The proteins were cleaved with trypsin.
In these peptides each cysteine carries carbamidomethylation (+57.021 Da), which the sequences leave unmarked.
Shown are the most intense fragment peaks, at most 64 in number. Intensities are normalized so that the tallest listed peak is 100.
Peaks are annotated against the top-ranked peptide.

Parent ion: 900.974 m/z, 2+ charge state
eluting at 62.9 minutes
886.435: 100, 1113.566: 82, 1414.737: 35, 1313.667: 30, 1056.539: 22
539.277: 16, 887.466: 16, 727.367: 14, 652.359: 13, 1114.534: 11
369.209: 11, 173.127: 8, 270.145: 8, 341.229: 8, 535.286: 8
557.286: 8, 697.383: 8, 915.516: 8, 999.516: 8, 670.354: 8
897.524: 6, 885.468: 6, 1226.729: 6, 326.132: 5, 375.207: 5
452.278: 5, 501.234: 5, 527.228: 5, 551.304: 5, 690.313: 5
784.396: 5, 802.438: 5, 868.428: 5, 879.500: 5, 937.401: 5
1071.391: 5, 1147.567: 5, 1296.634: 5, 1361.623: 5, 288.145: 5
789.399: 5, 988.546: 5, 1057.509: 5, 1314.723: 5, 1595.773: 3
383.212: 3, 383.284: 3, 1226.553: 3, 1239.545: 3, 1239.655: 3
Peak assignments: 375.207 [y3]; 690.313 [y5]; 789.399 [y6]; 886.435 [y7]; 999.516 [y8]; 1056.539 [y9]; 1113.566 [y10]; 557.286 [y10(2+)]; 1313.667 [y12]; 1414.737 [y13]; 288.145 [b3]; 802.438 [b9]; 915.516 [b10]; 868.428 [y7-H2O]; 1296.634 [y12-NH3]; 270.145 [b3-H2O]; 369.209 [b4-H2O]; 670.354 [b7-H2O]; 784.396 [b9-H2O]; 897.524 [b10-H2O]; 173.127 [a2]; 383.212 [internal PVW]
Candidates, best first:
1. SLSVTSLGGLPVWEAER	99%
Theoretical neutral mass: 1799.9418 Da
Intensity explained: 67%
Cleavages seen: 10 of 16
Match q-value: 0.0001
Precursor neutral mass: 1799.933 Da